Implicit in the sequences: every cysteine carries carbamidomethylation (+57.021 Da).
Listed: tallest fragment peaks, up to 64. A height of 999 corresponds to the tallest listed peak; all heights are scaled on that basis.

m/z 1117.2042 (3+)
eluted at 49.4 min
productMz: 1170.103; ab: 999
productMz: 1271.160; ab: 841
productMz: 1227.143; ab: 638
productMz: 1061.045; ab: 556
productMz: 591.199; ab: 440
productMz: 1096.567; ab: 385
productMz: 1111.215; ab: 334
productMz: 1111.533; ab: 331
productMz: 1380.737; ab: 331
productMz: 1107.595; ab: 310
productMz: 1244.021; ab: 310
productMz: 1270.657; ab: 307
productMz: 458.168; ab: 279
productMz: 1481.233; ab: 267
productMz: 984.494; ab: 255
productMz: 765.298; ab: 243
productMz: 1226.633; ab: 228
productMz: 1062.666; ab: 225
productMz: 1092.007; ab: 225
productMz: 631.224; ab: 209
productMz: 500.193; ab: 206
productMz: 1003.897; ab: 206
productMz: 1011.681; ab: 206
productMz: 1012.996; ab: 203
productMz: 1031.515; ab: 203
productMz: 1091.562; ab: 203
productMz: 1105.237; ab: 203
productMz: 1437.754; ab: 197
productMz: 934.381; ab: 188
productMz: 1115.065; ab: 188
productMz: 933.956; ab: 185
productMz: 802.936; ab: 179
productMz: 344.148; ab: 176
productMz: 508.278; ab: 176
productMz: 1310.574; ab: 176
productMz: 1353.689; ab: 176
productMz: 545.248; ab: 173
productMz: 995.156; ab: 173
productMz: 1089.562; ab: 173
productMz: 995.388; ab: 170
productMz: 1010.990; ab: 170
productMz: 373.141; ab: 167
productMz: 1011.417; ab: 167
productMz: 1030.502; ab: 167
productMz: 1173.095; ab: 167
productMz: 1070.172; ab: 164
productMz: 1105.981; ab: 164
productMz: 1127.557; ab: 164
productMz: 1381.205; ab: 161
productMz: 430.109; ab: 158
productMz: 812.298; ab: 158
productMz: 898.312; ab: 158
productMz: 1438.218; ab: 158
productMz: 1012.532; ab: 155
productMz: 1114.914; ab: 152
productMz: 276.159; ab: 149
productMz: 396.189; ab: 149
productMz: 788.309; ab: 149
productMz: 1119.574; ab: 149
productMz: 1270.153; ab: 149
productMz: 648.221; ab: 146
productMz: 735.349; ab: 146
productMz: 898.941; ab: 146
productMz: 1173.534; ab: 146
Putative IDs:
  EMQSDGYSIFAVGVADADYSELVSIGSKPSAR | probable
Modified residues: none
Elemental formula: C145H225N37O52S
Calculated mass: 3348.5820 Da
Mass error: +2.6 ppm
Share of listed intensity explained: 43%
Backbone bonds with an ion: 9 of 31
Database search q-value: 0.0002
Observed mass: 3348.591 Da
Residues the ladder does not order: E1-M2, S4-D5, V12-R32
Assignments: 1170.103 y23 2+, 1271.160 y25 2+ iso2, 1227.143 y24 2+ iso1, 1061.045 y21 2+, 591.199 b5, 1096.567 y22 2+, 1111.215 precursor-H2O 3+, 1111.533 precursor-NH3 3+, 1270.657 y25 2+ iso1, 458.168 b4-H2O, 1481.233 y29 2+, 1226.633 y24 2+, 1310.574 b12-H2O, 1011.417 b9, 1030.502 y30 3+, 898.312 b8, 1270.153 y25 2+, 648.221 b6

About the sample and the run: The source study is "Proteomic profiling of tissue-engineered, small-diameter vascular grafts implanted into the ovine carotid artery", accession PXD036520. The sample material stems from Ovis aries. Proteins were subjected to digestion with trypsin. The mass spectrometer was timsTOF Pro.